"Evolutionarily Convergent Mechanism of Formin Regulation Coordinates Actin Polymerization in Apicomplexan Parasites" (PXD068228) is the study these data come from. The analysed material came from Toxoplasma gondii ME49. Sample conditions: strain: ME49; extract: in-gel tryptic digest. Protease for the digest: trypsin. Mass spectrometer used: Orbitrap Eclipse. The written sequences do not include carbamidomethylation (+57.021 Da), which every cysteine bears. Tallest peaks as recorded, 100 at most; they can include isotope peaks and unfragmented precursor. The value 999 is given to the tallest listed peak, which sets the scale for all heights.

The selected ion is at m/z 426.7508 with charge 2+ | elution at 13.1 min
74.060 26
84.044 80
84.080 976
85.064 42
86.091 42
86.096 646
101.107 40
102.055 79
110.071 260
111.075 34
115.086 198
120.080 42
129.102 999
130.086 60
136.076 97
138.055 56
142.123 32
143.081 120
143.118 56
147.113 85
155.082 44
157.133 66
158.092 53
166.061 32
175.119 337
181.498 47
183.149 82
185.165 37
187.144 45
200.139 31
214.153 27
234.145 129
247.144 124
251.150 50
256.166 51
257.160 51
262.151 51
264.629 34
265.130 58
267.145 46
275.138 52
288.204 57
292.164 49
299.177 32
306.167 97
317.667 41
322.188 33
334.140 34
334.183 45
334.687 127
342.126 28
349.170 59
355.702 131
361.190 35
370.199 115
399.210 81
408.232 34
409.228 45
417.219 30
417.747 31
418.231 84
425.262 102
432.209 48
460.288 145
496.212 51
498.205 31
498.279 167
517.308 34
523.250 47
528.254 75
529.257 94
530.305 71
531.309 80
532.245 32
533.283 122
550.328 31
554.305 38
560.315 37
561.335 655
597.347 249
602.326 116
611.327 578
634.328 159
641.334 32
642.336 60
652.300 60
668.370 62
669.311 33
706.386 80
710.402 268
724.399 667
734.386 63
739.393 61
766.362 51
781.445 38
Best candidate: KYTSVVR [95%]
Modifications: none
Share of listed intensity explained: 30%
Protein match: Activating signal cointegrator 1 complex subunit 3 family 1 ASCC3L1, putative (TGME49_223390, S8G5E6)
Position in protein: 1664-1670
Residues the ladder does not order: S4-V6
Ion assignments: immonium T at 74.060, immonium K-NH3 at 84.080, a1 at 101.107, immonium Y at 136.076, y1-NH3 at 158.092, y1 at 175.119, y2-NH3 at 257.160, b2-NH3 at 275.138, b2 at 292.164, precursor-H2O^2+ at 417.747, y4 at 460.288, y5 at 561.335, y6-H2O at 706.386, y6 at 724.399